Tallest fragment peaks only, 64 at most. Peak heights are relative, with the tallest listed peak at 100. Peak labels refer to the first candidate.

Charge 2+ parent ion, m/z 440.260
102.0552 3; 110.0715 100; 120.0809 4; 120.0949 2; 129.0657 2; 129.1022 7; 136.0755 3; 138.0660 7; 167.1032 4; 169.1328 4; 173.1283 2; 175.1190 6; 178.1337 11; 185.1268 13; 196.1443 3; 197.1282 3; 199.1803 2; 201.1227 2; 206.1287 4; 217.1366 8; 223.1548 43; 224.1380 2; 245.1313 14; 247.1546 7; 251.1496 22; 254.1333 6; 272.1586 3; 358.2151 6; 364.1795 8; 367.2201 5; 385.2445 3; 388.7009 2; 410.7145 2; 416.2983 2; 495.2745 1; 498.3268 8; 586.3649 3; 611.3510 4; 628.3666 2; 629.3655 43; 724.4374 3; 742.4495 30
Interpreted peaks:
* 110.0715 = Imm-H
* 223.1548 = a2
* 629.3655 = y5
* 742.4495 = y6
* 251.1496 = b2
* 245.1313 = LM internal
* 185.1268 = y1
* 364.1795 = b3-H2O
* 217.1366 = LM-CO internal
* 498.3268 = y4
* 358.2151 = LML internal
* 611.3510 = y5-H2O
* 385.2445 = y3
* 272.1586 = y2
* 724.4374 = y6-H2O
* 201.1227 = LS internal
* 173.1283 = LS-CO internal
* 495.2745 = b4
Rank 1: HLMLLSR(+10.01)
Match confidence: 0.99
Alternatives: none
Chemical formula: C32[13C]6H68N8[15N]4O9S; Calculated monoisotopic mass: 878.5036 Da; Matched intensity: 76%; Backbone bonds with an ion: 6 of 6; Protein: Replication factor C subunit 1 (RFC1, P35251); Residues: 904-910

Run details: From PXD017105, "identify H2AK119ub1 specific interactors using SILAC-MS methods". Biological source: Homo sapiens. Experimental condition: strain: HEK293T; material: nuclear extract pull-down; extract: mononucleosome pull-down, in-gel digest; bait: H2AK119ub1 mononucleosome and unmodified H2A mononucleosome mixed. Digested with trypsin. The spectra come from Q Exactive, and fragmentation was by HCD.